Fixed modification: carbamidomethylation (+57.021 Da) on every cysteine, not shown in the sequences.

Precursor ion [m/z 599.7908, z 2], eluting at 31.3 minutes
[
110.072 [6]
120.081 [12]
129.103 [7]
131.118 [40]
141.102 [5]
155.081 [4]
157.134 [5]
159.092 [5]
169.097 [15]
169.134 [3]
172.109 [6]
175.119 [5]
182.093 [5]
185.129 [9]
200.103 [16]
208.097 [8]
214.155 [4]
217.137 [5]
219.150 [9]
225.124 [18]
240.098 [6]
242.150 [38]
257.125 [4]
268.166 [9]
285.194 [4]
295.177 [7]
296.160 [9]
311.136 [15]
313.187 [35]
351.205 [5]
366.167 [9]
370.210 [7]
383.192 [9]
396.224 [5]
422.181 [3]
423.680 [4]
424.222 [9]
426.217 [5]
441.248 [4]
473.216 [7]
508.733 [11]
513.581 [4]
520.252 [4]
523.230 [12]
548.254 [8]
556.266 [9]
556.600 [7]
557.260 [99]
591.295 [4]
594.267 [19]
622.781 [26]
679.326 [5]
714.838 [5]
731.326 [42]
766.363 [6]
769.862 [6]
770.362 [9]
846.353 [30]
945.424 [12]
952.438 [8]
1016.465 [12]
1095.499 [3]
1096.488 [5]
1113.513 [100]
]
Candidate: VFWTDTSSQK
Posterior probability: 0.60
Alternative assignments: n/a
Measured neutral mass: 1197.567 Da
Marked peaks:
[
110.072 [6] = ?
120.081 [12] = Imm-F
129.103 [7] = y1-H2O
131.118 [40] = ?
141.102 [5] = ?
155.081 [4] = ?
157.134 [5] = ?
159.092 [5] = Imm-W
169.097 [15] = ?
169.134 [3] = ?
172.109 [6] = ?
175.119 [5] = ?
182.093 [5] = ?
185.129 [9] = ?
200.103 [16] = ?
208.097 [8] = ?
214.155 [4] = ?
217.137 [5] = ?
219.150 [9] = a2
225.124 [18] = ?
240.098 [6] = ?
242.150 [38] = ?
257.125 [4] = ?
268.166 [9] = ?
285.194 [4] = ?
295.177 [7] = ?
296.160 [9] = ?
311.136 [15] = ?
313.187 [35] = ?
351.205 [5] = ?
366.167 [9] = ?
370.210 [7] = ?
383.192 [9] = ?
396.224 [5] = ?
422.181 [3] = ?
423.680 [4] = ?
424.222 [9] = ?
426.217 [5] = ?
441.248 [4] = ?
473.216 [7] = ?
508.733 [11] = ?
513.581 [4] = ?
520.252 [4] = ?
523.230 [12] = ?
548.254 [8] = ?
556.266 [9] = ?
556.600 [7] = ?
557.260 [99] = ?
591.295 [4] = ?
594.267 [19] = ?
622.781 [26] = ?
679.326 [5] = ?
714.838 [5] = ?
731.326 [42] = ?
766.363 [6] = y7
769.862 [6] = ?
770.362 [9] = ?
846.353 [30] = ?
945.424 [12] = ?
952.438 [8] = y8
1016.465 [12] = ?
1095.499 [3] = ?
1096.488 [5] = ?
1113.513 [100] = ?
]
Apparently also in the isolation window: LQQALMPAVDHATCSR (3+, m/z 599.96): y1 175.12, b2 242.15, b3 370.21, y3 422.18, b4 441.25, y4 523.23, y5 594.27, y6 731.33, y7 846.35, y8 945.42, y9 1016.47, y10 1113.51

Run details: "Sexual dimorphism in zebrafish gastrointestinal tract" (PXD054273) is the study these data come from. The sample comes from Danio rerio. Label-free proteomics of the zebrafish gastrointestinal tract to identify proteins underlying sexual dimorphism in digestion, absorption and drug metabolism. The protein sample was treated with trypsin for digestion. The spectra come from Q Exactive HF, and fragmentation was by HCD.